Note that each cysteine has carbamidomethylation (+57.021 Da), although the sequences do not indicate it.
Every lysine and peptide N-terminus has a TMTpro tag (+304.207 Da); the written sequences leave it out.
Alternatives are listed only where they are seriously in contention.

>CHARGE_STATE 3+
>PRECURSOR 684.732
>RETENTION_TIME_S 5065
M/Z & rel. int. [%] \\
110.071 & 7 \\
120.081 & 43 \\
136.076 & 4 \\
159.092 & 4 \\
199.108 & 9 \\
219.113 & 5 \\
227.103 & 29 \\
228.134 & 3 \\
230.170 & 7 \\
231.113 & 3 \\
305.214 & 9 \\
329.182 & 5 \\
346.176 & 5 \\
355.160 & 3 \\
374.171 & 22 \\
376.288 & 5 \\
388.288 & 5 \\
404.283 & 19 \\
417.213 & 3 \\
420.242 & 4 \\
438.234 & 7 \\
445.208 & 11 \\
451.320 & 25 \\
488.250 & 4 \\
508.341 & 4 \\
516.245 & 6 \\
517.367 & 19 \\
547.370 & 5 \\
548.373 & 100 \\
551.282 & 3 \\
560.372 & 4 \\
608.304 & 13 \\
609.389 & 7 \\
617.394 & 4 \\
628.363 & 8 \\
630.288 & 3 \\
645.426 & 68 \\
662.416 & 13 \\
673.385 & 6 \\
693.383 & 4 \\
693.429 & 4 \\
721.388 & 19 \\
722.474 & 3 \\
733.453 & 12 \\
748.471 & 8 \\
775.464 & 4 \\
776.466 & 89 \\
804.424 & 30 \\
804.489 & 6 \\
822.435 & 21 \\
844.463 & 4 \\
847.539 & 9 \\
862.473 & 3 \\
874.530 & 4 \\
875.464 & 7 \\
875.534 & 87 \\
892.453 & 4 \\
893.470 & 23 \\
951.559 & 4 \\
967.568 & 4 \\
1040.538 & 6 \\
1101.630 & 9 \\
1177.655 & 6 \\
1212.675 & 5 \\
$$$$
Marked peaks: 451.320 y1; 548.373 y2; 662.416 y3; 733.453 y4; 804.489 y5; 951.559 y6; 1177.655 y8; 404.283 b1; 517.367 b2; 645.426 b3; 776.466 b4; 875.534 b5; 1101.630 b7; 376.288 a1; 748.471 a4; 847.539 a5; 199.108 int. PE-CO; 219.113 int. FA; 227.103 int. PE; 374.171 int. PEF; 445.208 int. PEFA; 516.245 int. PEFAA; 630.288 int. PEFAAN; 120.081 imm. F; 305.214 cleaved tag
Suggested sequence: VIQMVPEFAANPK (prob. 99%)
Mods: only the fixed ones
Chemical formula: C82[13C]14H156N18[15N]4O24S
Theoretical neutral mass: 2051.1735 Da
Matched intensity: 70%
Bonds covered: 11 of 12
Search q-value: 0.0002
Neutral mass: 2051.174 Da

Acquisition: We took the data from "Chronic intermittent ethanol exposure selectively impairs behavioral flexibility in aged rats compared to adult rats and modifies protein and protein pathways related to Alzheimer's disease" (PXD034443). Sample organism: Rattus norvegicus. Protease for the digest: trypsin. Recorded on Q Exactive HF.